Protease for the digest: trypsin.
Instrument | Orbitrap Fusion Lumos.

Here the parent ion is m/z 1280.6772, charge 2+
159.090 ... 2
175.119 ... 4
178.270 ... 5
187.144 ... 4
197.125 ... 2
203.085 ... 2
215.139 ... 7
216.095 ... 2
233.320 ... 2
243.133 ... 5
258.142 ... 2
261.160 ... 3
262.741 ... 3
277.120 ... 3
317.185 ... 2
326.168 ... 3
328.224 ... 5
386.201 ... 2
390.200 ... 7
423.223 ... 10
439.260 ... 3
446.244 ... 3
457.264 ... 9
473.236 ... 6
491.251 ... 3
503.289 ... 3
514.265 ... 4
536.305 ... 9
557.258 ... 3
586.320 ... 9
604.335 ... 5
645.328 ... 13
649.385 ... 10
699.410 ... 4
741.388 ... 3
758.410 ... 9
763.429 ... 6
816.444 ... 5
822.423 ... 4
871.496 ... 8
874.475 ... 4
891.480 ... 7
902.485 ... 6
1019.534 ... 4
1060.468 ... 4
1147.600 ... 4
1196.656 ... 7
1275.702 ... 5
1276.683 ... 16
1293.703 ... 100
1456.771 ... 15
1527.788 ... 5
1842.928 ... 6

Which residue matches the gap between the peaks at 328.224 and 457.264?
Difference 129.040, in line with glutamate (E) (residue mass 129.043).

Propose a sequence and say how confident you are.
{"TIIEFLGQMAYPPLDIINQQQK": "99%"}

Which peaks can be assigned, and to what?
187.144: a2
197.125: b2-H2O
203.085: internal-MA
215.139: b2
243.133: internal-IE
258.142: y2-NH3
261.160: internal-FL
326.168: internal-PLD
328.224: b3
386.201: y3-NH3
390.200: internal-IEF
423.223: internal-PPLD
439.260: b4-H2O
457.264: b4
514.265: y4-NH3
536.305: internal-PPLDI
586.320: b5-H2O
604.335: b5
645.328: y5
649.385: internal-PPLDII
699.410: b6-H2O
741.388: y6-NH3
758.410: y6
871.496: y7
902.485: b8
1196.656: y10
1275.702: y11-H2O
1276.683: y11-NH3
1293.703: y11
1456.771: y12
1527.788: y13

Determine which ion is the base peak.
m/z 1293.703 is due to y11, that is, the last 11 residues (PPLDIINQQQK), charge 1+.

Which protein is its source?
Cytosol aminopeptidase (g.25466, A0A1B6F785, Cuerna arida), residues 530 to 551.

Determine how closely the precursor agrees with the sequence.
Expected m/z 1280.6776; deviation -0.3 ppm.

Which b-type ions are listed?
b2, b3, b4, b5 and b8.